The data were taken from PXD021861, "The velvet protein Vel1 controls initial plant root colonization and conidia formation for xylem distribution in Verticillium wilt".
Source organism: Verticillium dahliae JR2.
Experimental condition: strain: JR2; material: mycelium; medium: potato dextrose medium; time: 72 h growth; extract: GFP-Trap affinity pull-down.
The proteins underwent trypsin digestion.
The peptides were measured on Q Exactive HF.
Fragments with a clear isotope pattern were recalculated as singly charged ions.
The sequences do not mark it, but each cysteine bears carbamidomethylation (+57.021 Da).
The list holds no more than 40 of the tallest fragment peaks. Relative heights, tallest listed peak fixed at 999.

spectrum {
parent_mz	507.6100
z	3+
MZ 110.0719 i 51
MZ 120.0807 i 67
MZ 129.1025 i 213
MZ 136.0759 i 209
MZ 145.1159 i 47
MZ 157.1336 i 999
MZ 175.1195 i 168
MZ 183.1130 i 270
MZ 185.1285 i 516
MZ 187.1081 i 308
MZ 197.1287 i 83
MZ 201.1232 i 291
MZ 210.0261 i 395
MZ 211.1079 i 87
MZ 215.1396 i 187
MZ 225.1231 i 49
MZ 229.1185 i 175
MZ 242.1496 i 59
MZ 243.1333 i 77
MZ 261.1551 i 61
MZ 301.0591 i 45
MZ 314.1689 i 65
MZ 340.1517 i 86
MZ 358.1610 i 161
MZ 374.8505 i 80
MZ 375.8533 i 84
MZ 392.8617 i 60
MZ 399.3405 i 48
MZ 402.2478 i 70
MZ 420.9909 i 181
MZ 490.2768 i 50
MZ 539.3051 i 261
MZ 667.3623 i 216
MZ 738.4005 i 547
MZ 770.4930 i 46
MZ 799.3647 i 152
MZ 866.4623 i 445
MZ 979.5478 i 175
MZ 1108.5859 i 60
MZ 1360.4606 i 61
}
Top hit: ALEVELQAQHNLR
Probability correct: 0.99
Other candidates: none close
Modified residues: none; Share of listed intensity explained: 67%; Backbone bonds with an ion: 10 of 12; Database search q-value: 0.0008; Cleavage: one end was not made by the enzyme; Stretches of unproven order: A1-L2, N11-L12
Assignments:
| m/z | ion |
|---|---|
| 110.0719 | immonium H |
| 157.1336 | a2 |
| 175.1195 | y1 |
| 185.1285 | b2 |
| 201.1232 | internal EV-28 |
| 211.1079 | internal EV-18 |
| 215.1396 | internal LE-28 |
| 225.1231 | internal LE-18 |
| 229.1185 | internal EV |
| 242.1496 | internal LQ |
| 243.1333 | internal LE |
| 314.1689 | b3 |
| 340.1517 | internal EVE-18 |
| 358.1610 | internal EVE |
| 402.2478 | y3 |
| 490.2768 | y8^2 |
| 539.3051 | y4 |
| 667.3623 | y5 |
| 738.4005 | y6 |
| 866.4623 | y7 |
| 979.5478 | y8 |
| 1108.5859 | y9 |